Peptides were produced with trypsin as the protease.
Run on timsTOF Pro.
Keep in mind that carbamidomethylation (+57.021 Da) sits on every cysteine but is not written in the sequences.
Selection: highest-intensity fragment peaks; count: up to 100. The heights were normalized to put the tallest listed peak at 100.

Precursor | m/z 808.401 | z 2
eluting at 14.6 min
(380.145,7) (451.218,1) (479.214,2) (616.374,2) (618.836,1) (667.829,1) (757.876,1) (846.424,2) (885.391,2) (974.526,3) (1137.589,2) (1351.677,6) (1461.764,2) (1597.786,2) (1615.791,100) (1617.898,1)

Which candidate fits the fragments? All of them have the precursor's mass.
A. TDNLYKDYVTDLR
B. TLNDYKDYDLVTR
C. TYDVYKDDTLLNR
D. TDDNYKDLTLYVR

TYDVYKDDTLLNR, candidate C. Matched b and y ions per candidate: 1 for A, 1 for B, 10 for C and 1 for D.

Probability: 99%
Fragment ions:
| m/z | ion |
|---|---|
| 380.145 | b3 |
| 451.218 | a4 |
| 479.214 | b4 |
| 616.374 | y5 |
| 618.836 | y10++ |
| 667.829 | y11-NH3++ |
| 757.876 | y12++ |
| 846.424 | y7 |
| 885.391 | b7 |
| 974.526 | y8 |
| 1137.589 | y9 |
| 1351.677 | y11 |
| 1615.791 | prec |